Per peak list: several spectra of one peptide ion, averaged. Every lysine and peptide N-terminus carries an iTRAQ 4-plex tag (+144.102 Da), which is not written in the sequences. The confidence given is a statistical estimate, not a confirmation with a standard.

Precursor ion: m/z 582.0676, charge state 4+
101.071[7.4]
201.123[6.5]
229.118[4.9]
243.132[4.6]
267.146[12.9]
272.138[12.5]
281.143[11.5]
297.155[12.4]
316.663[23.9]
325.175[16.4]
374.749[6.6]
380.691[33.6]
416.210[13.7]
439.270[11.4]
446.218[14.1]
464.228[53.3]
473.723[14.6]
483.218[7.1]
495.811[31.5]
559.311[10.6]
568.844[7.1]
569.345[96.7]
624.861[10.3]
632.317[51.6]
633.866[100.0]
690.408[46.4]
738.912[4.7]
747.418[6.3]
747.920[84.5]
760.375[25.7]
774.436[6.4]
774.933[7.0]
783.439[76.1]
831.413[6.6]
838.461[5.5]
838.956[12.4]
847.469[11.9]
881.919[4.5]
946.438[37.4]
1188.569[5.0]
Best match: SMTPAQADLEFLENAKK
Reliability: confident, 99%
Not ruled out: -
Modifications: only the fixed ones
Elemental formula: C94[13C]9H169N24[15N]3O31S
Cleavages seen: 10 of 16
Interpreted peaks:
633.866 y8^2
569.345 y7^2
747.920 y10^2
783.439 y11^2
464.228 b3
632.317 b5
690.408 y9^2
946.438 b8
495.811 y6^2
760.375 b6
446.218 b3-H2O
838.956 y12-NH3^2
297.155 PAQ internal
847.469 y12^2
439.270 y5^2
624.861 y8-H2O^2
101.071 imm(Q)
483.218 PAQAD internal
774.933 y11-NH3^2
374.749 y4^2
831.413 b7
201.123 DL-CO internal
774.436 y11-H2O^2
838.461 y12-H2O^2
1188.569 b10
229.118 DL internal
738.912 y10-H2O^2
243.132 LE internal

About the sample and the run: Biological source: Plasmodium falciparum. Frag. method: HCD.